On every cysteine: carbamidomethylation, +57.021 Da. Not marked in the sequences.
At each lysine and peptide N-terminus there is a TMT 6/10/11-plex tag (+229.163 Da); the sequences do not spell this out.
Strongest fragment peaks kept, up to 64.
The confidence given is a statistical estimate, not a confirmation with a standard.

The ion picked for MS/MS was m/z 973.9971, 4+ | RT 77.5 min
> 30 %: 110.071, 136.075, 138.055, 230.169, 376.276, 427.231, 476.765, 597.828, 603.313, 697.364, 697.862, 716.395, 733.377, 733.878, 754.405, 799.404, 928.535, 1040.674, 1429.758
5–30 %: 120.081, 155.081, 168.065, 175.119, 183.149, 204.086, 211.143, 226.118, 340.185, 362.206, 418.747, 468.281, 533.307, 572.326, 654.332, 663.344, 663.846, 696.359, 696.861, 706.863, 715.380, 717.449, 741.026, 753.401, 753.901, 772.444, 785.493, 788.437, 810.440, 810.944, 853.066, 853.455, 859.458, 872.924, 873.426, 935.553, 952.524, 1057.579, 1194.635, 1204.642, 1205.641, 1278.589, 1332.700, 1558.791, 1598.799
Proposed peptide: GMNALHVLEMSANPLENNGIEPGAFEGVTVFHIR
Estimated probability: 99%
Mods: only the fixed ones | Elemental formula: C169[13C]4H271N46[15N]O51S2 | Precursor error: -0.3 ppm | Matched intensity: 65% | Bond coverage: 18 of 33 | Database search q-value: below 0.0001 | Protein: Asporin (Aspn, Q99MQ4) | Location: 186-219 | Taxon: Mus musculus | Precursor neutral mass: 3891.959 Da
Peak labels: immonium H at 110.071; immonium F at 120.081; int PG at 155.081; y1 at 175.119; int PL-CO at 183.149; int PL at 211.143; int PGA at 226.118; whole tag at 230.169; int PLE at 340.185; b6++ at 427.231; b7++ at 476.765; b8++ at 533.307; y4 at 572.326; b9++ at 597.828; b4 at 603.313; b10++ at 663.344; b10++ isotope at 663.846; b11-H2O++ at 697.862; b11++ at 706.863; y13++ at 715.380; b5 at 716.395; b12-H2O++ at 733.377; b12-NH3++ at 733.878; y6 at 772.444; b13++ at 799.404; b6 at 853.455; y8 at 928.535; b7 at 952.524; y9 at 1057.579; b9 at 1194.635; y10 at 1204.642; y10 isotope at 1205.641; y12 at 1332.700; y13 at 1429.758; y14 at 1558.791

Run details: Organism of origin: Mus musculus. Experimental condition: strain: C57BL/6N; sex: male and female mixed in TMT set. Digest: trypsin. Fragmentation by HCD; spectra measured on Orbitrap Exploris 240.